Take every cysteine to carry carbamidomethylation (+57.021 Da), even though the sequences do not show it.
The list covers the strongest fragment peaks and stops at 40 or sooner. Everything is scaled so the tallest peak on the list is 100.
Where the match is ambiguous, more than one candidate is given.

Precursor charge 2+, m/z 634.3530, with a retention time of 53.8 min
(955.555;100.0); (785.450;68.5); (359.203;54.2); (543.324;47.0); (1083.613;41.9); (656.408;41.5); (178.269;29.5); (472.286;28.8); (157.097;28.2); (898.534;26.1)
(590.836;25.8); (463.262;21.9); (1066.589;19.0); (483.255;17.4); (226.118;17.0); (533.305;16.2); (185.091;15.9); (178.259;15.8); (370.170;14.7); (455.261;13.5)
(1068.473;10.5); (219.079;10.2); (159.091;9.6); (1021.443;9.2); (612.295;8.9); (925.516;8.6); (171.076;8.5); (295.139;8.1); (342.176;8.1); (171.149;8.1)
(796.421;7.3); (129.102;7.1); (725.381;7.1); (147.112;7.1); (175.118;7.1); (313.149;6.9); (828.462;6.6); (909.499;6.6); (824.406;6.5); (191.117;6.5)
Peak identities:
m/z 157.097: a2
m/z 175.118: y1
m/z 185.091: b2
m/z 226.118: internal-PQ
m/z 295.139: b3-H2O
m/z 313.149: b3
m/z 342.176: y3-NH3
m/z 359.203: y3
m/z 370.170: b4
m/z 455.261: y4-NH3
m/z 472.286: y4
m/z 483.255: b5
m/z 533.305: y10-H2O 2+
m/z 543.324: y5
m/z 590.836: y11 2+
m/z 612.295: b6
m/z 656.408: y6
m/z 725.381: b7
m/z 785.450: y7
m/z 796.421: b8
m/z 898.534: y8
m/z 909.499: b9
m/z 955.555: y9
m/z 1066.589: y10-NH3
m/z 1083.613: y10
Suggested sequence: SPQGLELALPSR (confidence 99%)
Mods: none | Calculated mass: 1266.6932 Da | Share of listed intensity explained: 79% | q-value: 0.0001 | Precursor neutral mass: 1266.691 Da | Residues whose order the peaks leave open: P10-S11

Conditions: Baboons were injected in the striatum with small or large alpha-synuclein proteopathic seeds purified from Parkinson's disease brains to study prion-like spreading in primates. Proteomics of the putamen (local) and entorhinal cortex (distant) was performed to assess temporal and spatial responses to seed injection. Sample conditions: organism: Papio (baboon). Proteins were proteolysed with trypsin. Spectra from Orbitrap Fusion Lumos, fragmentation method HCD.